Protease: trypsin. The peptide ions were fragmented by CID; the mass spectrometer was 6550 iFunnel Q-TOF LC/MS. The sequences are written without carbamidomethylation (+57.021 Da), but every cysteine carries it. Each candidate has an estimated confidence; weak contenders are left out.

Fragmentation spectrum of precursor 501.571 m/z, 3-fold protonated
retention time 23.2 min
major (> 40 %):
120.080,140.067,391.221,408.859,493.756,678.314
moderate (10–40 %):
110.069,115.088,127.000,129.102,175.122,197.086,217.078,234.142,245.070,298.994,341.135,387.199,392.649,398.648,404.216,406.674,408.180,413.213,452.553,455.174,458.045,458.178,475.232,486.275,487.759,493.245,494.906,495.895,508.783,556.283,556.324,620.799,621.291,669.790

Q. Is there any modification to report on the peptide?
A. No, none to report.

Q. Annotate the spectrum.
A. 175.122 [y_1], 487.759 [y_8²⁺], 556.283 [y_9²⁺], 620.799 [y_10²⁺], 678.314 [y_11²⁺], 458.178 [b_7²⁺], 495.895 [precursor-NH3³⁺], 110.069 [immonium H], 120.080 [immonium F]

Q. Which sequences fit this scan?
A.
1. FDEHDRDSVNLR	99%